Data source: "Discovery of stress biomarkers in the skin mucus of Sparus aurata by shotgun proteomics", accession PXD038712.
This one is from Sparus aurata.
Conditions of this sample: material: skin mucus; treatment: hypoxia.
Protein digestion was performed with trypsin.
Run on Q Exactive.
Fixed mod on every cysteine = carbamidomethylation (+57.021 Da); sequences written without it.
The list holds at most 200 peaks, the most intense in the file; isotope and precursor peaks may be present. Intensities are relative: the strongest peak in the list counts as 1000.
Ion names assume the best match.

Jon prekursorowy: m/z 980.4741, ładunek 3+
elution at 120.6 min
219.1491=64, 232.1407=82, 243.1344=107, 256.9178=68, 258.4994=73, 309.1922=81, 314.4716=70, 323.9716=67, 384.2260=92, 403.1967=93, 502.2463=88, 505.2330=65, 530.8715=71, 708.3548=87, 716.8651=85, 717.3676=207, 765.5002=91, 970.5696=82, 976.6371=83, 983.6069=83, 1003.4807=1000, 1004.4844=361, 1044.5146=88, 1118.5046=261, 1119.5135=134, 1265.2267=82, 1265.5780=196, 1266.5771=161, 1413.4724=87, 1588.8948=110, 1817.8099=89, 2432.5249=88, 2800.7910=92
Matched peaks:
mz,ion
1003.4807,y10
502.2463,y10²⁺
1118.5046,y11
1265.5780,y12
717.3676,b7
1044.5146,b10
716.8651,b13²⁺
708.3548,b13-NH3²⁺
243.1344,internal-LE
505.2330,internal-ELFD
1004.4844,y10 iso1
1119.5135,y11 iso1
1266.5771,y12 iso1
Interpretation: SHPGPIQPETFQLELFDPSSNASVGER
Estimated probability: 60%
Could also be: none in contention
Observed mass: 2938.400 Da